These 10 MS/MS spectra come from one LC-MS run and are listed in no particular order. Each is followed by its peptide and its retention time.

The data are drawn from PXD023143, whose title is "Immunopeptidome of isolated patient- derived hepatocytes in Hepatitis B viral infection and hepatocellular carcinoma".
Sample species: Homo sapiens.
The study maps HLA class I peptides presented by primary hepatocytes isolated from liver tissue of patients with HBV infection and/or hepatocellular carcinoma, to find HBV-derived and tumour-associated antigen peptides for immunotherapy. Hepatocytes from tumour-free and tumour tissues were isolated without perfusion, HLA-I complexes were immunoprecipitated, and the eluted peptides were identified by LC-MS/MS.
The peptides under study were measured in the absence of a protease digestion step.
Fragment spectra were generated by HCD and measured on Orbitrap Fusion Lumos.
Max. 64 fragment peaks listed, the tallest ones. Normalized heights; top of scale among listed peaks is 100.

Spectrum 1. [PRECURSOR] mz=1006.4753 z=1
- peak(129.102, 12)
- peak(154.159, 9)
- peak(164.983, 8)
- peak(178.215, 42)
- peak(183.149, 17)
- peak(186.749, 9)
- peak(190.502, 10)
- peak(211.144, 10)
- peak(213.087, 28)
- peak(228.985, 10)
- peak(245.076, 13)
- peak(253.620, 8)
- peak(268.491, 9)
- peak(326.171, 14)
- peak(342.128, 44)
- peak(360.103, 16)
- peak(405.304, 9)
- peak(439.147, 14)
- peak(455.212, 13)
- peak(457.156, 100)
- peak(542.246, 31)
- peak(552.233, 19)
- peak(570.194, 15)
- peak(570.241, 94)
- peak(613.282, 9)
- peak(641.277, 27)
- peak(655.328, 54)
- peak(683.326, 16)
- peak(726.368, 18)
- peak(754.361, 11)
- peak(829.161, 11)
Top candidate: LPDEDLASF
Confidence: very high
Peaks accounted for: 183.15 [a2], 211.14 [b2], 326.17 [b3], 342.13 [int(PDE)], 360.10 [int(DED)], 455.21 [b4], 457.16 [int(PDED)], 542.25 [a5], 552.23 [b5-H2O], 570.24 [b5], 641.28 [int(PDEDLA)], 655.33 [a6], 683.33 [b6], 726.37 [a7], 754.36 [b7]
Recorded at 73.5 min

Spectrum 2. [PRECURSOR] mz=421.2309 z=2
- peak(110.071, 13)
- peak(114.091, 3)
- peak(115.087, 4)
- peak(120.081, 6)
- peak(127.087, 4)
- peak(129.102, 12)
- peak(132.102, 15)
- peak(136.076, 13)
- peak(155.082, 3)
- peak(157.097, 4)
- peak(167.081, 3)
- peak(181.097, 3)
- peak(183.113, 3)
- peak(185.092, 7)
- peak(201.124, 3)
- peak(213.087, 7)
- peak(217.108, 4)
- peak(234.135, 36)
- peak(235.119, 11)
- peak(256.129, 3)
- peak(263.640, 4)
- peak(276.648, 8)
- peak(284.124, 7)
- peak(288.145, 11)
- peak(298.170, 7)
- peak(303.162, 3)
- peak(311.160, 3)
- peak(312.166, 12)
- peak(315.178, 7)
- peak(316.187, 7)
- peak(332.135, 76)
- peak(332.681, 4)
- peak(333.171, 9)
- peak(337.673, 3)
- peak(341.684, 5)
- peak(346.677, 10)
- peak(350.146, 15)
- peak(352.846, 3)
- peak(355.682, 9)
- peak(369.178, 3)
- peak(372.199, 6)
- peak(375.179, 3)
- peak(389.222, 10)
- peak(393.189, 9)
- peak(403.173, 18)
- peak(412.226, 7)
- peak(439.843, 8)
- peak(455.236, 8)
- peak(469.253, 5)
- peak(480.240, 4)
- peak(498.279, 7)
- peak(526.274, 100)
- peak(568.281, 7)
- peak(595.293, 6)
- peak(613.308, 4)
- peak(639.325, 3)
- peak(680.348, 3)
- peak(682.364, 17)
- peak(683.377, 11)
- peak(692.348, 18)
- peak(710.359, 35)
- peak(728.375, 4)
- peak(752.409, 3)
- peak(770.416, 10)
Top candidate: ASRGPGPSL
Confidence: very high
Peaks accounted for: 114.09 [y1-H2O], 127.09 [int(GP-CO)], 132.10 [y1], 155.08 [int(GP)], 157.10 [int(PS-CO)], 167.08 [int(PS-H2O)], 185.09 [int(PS)], 201.12 [y2-H2O], 263.64 [b6(2+)], 303.16 [b7-H2O(2+)], 312.17 [b7(2+)], 315.18 [b3], 316.19 [y3], 346.68 [b8-H2O(2+)], 355.68 [b8(2+)], 372.20 [b4], 412.23 [precursor-H2O(2+)], 469.25 [b5], 498.28 [a6], 526.27 [b6], 682.36 [a8], 692.35 [b8-H2O], 710.36 [b8], 752.41 [y8-H2O], 770.42 [y8]
Recorded at 36.2 min

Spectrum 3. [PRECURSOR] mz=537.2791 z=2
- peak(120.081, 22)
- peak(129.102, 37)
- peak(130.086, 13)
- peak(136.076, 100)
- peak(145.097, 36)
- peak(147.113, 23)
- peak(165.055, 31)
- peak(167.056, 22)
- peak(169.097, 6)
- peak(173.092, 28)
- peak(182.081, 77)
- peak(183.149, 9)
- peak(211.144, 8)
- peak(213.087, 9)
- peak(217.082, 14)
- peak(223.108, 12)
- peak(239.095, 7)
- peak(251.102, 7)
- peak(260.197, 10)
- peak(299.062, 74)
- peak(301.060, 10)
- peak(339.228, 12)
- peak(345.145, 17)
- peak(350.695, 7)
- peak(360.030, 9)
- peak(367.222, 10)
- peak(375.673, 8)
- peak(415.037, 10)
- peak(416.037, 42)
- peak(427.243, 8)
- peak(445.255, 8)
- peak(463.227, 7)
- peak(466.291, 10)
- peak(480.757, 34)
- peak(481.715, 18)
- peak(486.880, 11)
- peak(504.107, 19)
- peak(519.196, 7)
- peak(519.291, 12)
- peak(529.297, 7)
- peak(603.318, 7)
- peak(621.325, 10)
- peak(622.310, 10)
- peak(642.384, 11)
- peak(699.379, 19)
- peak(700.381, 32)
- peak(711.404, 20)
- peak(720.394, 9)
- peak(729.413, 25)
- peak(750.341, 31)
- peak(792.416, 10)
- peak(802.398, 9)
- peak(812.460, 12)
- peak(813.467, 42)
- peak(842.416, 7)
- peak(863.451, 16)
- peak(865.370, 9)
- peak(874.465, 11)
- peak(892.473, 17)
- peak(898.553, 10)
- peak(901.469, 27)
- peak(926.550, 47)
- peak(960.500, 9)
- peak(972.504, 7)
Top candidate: TAVKELSYY
Confidence: very high
Peaks accounted for: 136.08 [imm Y], 145.10 [a2], 173.09 [b2], 182.08 [y1], 345.15 [y2], 529.30 [b5], 642.38 [b6], 711.40 [b7-H2O], 729.41 [b7], 802.40 [y6], 874.47 [b8-H2O], 892.47 [b8], 901.47 [y7], 972.50 [y8]
Recorded at 51.4 min

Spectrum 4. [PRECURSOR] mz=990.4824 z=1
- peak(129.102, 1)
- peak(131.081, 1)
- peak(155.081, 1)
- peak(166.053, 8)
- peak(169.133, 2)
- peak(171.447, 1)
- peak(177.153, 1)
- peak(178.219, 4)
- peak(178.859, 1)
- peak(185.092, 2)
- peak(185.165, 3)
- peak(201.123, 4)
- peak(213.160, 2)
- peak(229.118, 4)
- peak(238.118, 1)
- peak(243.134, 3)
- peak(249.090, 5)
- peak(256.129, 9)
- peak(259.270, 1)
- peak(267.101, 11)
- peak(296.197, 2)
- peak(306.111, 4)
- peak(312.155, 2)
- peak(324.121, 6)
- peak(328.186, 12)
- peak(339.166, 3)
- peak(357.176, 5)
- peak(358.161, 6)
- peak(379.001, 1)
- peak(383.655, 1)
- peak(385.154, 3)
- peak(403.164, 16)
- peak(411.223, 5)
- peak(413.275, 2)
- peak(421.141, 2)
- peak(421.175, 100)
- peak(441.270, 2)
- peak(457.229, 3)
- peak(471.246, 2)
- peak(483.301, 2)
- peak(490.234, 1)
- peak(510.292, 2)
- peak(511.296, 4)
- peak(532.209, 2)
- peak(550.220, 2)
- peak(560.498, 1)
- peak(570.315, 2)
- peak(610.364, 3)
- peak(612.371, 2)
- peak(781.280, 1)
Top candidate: LVDLEPGTM(ox)
Confidence: very high
Peaks accounted for: 155.08 [int(PG)], 166.05 [y1], 185.17 [a2], 201.12 [int(DL-CO)], 213.16 [b2], 229.12 [int(DL)], 238.12 [int(PGT-H2O)], 243.13 [int(LE)], 249.09 [y2-H2O], 256.13 [int(PGT)], 267.10 [y2], 306.11 [y3-H2O], 324.12 [y3], 328.19 [b3], 357.18 [y4-CH4SO], 358.16 [int(DLE)], 403.16 [y4-H2O], 413.28 [a4], 421.18 [y4], 441.27 [b4], 457.23 [int(VDLE)], 532.21 [y5-H2O], 550.22 [y5], 570.32 [b5]
Recorded at 56.2 min

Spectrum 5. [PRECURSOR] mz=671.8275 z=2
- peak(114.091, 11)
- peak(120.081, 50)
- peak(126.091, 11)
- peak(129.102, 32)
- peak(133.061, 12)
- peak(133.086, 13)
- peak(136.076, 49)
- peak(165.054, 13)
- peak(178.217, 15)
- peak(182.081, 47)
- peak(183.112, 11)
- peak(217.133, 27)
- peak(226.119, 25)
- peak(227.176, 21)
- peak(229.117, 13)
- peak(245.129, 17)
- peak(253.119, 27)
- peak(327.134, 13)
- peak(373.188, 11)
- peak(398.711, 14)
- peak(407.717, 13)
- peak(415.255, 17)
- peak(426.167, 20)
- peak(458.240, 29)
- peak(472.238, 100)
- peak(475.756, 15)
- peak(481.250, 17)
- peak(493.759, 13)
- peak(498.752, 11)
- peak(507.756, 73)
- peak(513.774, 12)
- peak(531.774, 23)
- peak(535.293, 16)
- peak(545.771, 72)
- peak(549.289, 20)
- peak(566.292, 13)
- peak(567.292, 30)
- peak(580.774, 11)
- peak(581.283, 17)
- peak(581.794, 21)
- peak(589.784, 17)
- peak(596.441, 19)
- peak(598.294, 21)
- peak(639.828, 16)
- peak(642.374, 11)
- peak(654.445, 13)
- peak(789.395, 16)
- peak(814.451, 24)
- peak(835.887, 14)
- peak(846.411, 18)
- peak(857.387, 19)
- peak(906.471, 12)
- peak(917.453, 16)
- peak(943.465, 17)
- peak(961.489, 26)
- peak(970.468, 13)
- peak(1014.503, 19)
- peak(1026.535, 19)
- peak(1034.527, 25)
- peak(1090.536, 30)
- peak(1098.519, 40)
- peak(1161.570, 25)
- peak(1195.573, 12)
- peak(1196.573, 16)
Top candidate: FPQLRATM(ox)EAY
Confidence: very high
Peaks accounted for: 120.08 [imm F], 136.08 [imm Y], 182.08 [y1], 217.13 [a2], 226.12 [int(PQ)], 245.13 [b2], 253.12 [y2], 373.19 [b3], 481.25 [b8(2+)], 545.77 [b9(2+)], 566.29 [y10-CH4SO(2+)], 581.28 [b10(2+)], 589.78 [y10-NH3(2+)], 598.29 [y10(2+)], 639.83 [precursor-CH4SO(2+)], 642.37 [b5], 814.45 [b7], 857.39 [y7], 906.47 [y8-CH4SO], 961.49 [b8], 970.47 [y8], 1026.54 [b9-CH4SO], 1034.53 [y9-CH4SO], 1090.54 [b9], 1098.52 [y9], 1161.57 [b10], 1195.57 [y10], 1196.57 [y10 isotope]
Recorded at 57.9 min

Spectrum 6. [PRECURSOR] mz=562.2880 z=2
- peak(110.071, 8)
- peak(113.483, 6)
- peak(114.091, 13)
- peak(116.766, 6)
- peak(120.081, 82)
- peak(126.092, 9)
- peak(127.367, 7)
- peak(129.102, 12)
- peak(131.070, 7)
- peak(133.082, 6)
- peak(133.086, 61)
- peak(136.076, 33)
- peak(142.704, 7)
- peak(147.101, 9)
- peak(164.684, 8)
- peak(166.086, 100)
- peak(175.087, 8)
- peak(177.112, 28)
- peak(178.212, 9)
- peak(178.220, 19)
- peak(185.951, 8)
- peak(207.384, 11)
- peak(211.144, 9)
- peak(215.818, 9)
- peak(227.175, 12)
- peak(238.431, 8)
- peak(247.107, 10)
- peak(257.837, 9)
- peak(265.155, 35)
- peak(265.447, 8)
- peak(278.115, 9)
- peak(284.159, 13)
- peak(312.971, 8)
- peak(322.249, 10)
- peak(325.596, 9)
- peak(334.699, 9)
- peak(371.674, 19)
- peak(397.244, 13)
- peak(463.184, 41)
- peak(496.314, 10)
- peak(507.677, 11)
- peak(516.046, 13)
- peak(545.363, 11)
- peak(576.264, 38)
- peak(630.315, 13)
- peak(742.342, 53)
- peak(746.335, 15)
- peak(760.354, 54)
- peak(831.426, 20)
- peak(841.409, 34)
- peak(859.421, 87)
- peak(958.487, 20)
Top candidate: LPYSDPSVVF
Confidence: very high
Peaks accounted for: 120.08 [imm F], 136.08 [imm Y], 166.09 [y1], 211.14 [b2], 265.16 [y2], 284.16 [int(PSV)], 463.18 [int(PYSD)], 576.26 [b5], 742.34 [b7-H2O], 760.35 [b7], 831.43 [a8], 841.41 [b8-H2O], 859.42 [b8], 958.49 [b9]
Recorded at 81.3 min

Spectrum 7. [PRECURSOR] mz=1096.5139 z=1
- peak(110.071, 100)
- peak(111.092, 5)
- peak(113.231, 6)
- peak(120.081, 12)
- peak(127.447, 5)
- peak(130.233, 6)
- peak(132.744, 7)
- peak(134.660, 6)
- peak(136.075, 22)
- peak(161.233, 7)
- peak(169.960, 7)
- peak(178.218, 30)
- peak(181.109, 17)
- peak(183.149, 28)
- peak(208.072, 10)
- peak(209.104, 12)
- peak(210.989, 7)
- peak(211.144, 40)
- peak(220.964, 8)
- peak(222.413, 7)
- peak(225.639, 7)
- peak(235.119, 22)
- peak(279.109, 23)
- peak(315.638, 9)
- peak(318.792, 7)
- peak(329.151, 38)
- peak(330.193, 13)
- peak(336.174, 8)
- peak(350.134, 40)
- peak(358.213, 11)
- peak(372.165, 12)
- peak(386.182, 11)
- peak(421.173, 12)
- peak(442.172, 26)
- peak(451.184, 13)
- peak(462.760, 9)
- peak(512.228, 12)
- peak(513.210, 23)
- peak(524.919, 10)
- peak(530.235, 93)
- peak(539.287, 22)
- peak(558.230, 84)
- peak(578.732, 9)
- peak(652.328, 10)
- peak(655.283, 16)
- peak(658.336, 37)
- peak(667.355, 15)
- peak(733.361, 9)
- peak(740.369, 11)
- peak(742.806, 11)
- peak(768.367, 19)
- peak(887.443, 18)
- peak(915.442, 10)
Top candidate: DAYAHPLFY
Confidence: very high
Peaks accounted for: 110.07 [imm H], 120.08 [imm F], 136.08 [imm Y], 329.15 [y2], 350.13 [b3], 358.21 [int(PLF)], 372.17 [int(YAH)], 421.17 [b4], 530.24 [a5], 539.29 [y4], 558.23 [b5], 655.28 [b6], 740.37 [a7], 768.37 [b7], 887.44 [a8], 915.44 [b8]
Recorded at 69.8 min

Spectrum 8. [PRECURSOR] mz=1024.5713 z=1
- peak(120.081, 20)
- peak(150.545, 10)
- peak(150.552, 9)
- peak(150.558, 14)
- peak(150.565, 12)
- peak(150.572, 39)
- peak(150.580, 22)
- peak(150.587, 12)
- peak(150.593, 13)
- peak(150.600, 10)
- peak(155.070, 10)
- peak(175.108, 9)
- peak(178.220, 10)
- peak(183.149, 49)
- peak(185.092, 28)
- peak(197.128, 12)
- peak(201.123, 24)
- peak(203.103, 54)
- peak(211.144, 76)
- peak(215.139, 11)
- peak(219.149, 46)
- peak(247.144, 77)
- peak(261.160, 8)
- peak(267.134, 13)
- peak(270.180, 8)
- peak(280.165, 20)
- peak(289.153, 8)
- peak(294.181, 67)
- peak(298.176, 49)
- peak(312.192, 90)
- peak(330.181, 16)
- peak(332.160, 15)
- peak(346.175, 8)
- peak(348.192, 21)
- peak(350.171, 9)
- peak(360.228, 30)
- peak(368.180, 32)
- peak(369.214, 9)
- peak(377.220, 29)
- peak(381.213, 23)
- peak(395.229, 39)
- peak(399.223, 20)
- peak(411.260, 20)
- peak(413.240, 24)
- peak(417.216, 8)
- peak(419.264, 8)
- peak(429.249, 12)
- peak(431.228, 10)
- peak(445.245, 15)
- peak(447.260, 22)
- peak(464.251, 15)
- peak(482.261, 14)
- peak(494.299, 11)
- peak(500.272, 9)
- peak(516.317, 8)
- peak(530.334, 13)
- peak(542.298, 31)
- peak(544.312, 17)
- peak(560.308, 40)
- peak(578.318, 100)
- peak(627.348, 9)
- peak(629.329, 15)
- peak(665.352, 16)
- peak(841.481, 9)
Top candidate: VFLSPLTTF
Confidence: very high
Peaks accounted for: 120.08 [imm F], 219.15 [a2], 247.14 [b2], 267.13 [y2], 280.17 [int(LSP-H2O)], 294.18 [int(PLT-H2O)], 298.18 [int(LSP)], 312.19 [int(PLT)], 330.18 [int(FLS-H2O)], 348.19 [int(FLS)], 350.17 [y3-H2O], 360.23 [b3], 368.18 [y3], 399.22 [int(SPLT)], 411.26 [int(LSPL)], 413.24 [int(PLTT)], 419.26 [a4], 429.25 [b4-H2O], 445.25 [int(FLSP)], 447.26 [b4], 516.32 [a5], 544.31 [b5], 560.31 [y5-H2O], 578.32 [y5], 665.35 [y6], 841.48 [b8-H2O]
Recorded at 97.9 min

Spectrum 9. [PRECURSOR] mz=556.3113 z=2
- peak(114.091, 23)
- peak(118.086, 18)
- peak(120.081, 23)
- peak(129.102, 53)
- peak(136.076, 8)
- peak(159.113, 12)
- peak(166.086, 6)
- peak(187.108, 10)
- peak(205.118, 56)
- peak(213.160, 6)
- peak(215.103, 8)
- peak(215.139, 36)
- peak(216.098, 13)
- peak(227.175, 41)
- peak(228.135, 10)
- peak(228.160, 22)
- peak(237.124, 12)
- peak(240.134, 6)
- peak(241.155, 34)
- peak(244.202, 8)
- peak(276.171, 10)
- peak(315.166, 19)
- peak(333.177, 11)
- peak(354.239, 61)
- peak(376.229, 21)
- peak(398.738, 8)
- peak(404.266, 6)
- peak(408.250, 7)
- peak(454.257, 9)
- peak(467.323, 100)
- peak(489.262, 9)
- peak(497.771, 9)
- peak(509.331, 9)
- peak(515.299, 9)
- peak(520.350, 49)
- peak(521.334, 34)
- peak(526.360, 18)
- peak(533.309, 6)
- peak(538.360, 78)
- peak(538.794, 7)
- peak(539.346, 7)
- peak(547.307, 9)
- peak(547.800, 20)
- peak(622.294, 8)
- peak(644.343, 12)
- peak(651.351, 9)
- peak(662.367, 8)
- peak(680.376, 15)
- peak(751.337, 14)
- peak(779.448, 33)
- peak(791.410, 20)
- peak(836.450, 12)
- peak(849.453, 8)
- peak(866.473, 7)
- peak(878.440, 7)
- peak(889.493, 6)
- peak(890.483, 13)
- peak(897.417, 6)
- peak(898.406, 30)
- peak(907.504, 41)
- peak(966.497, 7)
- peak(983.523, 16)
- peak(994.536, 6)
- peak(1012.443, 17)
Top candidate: KFKEFVQSV
Confidence: very high
Peaks accounted for: 118.09 [y1], 120.08 [imm F], 187.11 [y2-H2O], 205.12 [y2], 276.17 [b2], 315.17 [y3-H2O], 333.18 [y3], 404.27 [b3], 454.26 [b7(2+)], 489.26 [b8-NH3(2+)], 497.77 [b8(2+)], 515.30 [b4-H2O], 533.31 [b4], 547.31 [precursor-H2O(2+)], 547.80 [precursor-NH3(2+)], 662.37 [b5-H2O], 680.38 [b5], 779.45 [b6], 836.45 [y7], 889.49 [b7-H2O], 890.48 [b7-NH3], 907.50 [b7], 966.50 [y8-NH3], 983.52 [y8], 994.54 [b8]
Probable co-eluting peptide: TNFEDRNAF (2+, m/z 557.25): 166.09 [y1], 216.10 [b2], 237.12 [y2], 622.29 [y5], 751.34 [y6], 898.41 [y7], 1012.44 [y8]
Recorded at 48.0 min

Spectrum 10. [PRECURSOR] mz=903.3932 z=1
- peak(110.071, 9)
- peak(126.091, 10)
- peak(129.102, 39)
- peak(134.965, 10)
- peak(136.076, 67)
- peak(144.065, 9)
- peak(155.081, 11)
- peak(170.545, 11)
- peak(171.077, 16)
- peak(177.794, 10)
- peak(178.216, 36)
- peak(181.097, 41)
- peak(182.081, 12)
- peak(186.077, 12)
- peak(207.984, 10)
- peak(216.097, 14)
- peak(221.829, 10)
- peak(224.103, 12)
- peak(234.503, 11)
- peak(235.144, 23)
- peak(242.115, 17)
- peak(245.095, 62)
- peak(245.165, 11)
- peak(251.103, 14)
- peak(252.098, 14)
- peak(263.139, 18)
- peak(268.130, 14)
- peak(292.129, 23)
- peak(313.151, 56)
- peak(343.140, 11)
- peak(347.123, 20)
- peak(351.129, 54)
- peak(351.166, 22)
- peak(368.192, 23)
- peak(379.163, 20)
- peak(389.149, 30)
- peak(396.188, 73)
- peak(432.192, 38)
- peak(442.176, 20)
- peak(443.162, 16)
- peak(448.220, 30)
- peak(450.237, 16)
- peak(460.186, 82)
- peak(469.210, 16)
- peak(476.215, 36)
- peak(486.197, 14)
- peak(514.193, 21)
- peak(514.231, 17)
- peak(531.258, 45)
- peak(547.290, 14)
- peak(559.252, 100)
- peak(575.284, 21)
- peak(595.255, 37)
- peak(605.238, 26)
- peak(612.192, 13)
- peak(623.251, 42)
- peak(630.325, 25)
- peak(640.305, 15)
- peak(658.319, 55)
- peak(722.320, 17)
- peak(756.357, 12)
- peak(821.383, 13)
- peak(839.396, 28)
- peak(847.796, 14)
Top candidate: M(ox)PSGAYVY
Confidence: very high
Peaks accounted for: 136.08 [imm Y], 181.10 [b2-CH4SO], 182.08 [y1], 216.10 [int(SGA)], 224.10 [int(PSG-H2O)], 242.12 [int(PSG)], 245.10 [b2], 263.14 [y2-H2O], 268.13 [b3-CH4SO], 292.13 [int(GAY)], 313.15 [int(PSGA)], 379.16 [int(SGAY)], 389.15 [b4], 396.19 [b5-CH4SO], 432.19 [a5], 442.18 [b5-H2O], 460.19 [b5], 476.22 [int(PSGAY)], 559.25 [b6-CH4SO], 575.28 [int(PSGAYV)], 595.26 [a6], 605.24 [b6-H2O], 623.25 [b6], 658.32 [b7-CH4SO], 722.32 [b7], 756.36 [y7], 839.40 [precursor-CH4SO]
Recorded at 49.2 min